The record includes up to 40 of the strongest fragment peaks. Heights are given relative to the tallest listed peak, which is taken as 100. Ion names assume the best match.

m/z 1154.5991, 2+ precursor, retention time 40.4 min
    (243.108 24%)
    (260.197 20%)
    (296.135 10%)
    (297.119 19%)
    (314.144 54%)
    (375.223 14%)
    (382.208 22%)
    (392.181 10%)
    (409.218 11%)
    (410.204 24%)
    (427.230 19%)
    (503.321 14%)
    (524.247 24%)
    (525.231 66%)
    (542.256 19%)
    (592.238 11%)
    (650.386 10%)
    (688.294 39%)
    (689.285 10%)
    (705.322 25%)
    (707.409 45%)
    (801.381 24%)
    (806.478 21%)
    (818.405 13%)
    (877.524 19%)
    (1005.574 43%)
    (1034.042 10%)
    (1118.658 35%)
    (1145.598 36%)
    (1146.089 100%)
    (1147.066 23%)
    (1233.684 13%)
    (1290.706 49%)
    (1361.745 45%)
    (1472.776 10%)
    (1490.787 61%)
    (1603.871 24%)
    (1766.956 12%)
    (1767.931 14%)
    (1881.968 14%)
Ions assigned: 260.20 [y2], 375.22 [y3], 503.32 [y4], 650.39 [y5], 707.41 [y6], 806.48 [y7], 1005.57 [y10], 1118.66 [y11], 1233.68 [y12], 1290.71 [y13], 1361.75 [y14], 1490.79 [y15], 1603.87 [y16], 1881.97 [y18], 243.11 [b2], 314.14 [b3], 427.23 [b4], 542.26 [b5], 705.32 [b6], 818.41 [b7], 1472.78 [y15-H2O], 296.14 [b3-H2O], 297.12 [b3-NH3], 409.22 [b4-H2O], 410.20 [b4-NH3], 524.25 [b5-H2O], 525.23 [b5-NH3], 688.29 [b6-NH3], 801.38 [b7-NH3], 1145.60 [prec-H2O^2+], 1146.09 [prec-NH3^2+], 392.18 [internal IDY]
Rank 1: QNAIDYIEAGDIGAAVGFKDIK [99%]
PTMs: none
Matched intensity: 88%
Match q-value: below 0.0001
Source protein: Elongation factor G (fusA, F0REZ0)
Protein positions: 375-396
Organism: Cellulophaga lytica
Observed mass: 2307.184 Da
Stretches of unproven order: Q1-N2, G13-A15, I21-K22

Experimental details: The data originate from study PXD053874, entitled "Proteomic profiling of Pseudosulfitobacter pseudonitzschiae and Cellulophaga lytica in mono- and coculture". Species in the dataset: Cellulophaga lytica and Pseudosulfitobacter pseudonitzschiae. Experimental condition: material: cells from agar colonies; medium: RMAR agar (1.2% agar). Peptides were produced with trypsin as the protease. Acquired on Orbitrap Exploris 480 with HCD.